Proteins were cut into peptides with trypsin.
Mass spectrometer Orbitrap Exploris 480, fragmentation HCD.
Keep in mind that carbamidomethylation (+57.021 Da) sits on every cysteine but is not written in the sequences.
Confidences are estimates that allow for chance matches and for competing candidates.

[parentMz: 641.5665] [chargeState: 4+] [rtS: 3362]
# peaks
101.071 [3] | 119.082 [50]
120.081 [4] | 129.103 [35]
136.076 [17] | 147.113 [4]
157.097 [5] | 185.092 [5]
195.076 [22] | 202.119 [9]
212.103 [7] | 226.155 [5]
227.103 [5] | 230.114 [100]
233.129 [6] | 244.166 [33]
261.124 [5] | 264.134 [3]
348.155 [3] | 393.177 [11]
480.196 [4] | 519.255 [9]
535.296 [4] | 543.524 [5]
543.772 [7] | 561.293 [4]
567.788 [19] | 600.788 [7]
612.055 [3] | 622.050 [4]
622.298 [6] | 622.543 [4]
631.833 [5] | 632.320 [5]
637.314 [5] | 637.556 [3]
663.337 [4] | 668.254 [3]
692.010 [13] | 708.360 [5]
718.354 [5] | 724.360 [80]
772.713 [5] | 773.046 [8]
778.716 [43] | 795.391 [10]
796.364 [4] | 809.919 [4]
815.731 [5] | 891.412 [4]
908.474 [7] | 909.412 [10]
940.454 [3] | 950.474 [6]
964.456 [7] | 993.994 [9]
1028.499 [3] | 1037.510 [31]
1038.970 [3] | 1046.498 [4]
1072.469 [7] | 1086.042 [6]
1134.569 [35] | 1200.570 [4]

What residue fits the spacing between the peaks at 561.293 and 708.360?
The residue mass of phenylalanine (F) is 147.068, which matches the gap of 147.067.

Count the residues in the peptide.
It contains 23 residues.

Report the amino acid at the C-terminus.
K = lysine.

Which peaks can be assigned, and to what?
147.113,y1 +K
244.166,y2 +P
561.293,y5 +STE
708.360,y6 +F
795.391,y7 +S
908.474,y8 +L
1037.510,y9 +E
1134.569,y10 +P
567.788,y10++
631.833,y11++ +K
809.919,y14++ +DQL
950.474,y17++ +GSH
993.994,y18++ +S
692.010,y19+++ +S
1086.042,y20++ +P
724.360,y20+++
543.524,y20++++
778.716,y21+++ +Y
230.114,b2 +TQ
393.177,b3 +Y
129.103,y1-H2O
226.155,y2-H2O
1028.499,y19-H2O++
212.103,b2-H2O
202.119,a2
637.314,prec-NH3++++
157.097,internal PS-CO
185.092,internal PS
227.103,internal PE
233.129,internal YP-CO
261.124,internal YP
348.155,internal YPS
101.071,imm Q
120.081,imm F
136.076,imm Y
543.772,y20++++ iso1

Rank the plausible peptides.
* TQYPSSGSHDQLKPELSFSTEPK (prob. 0.99)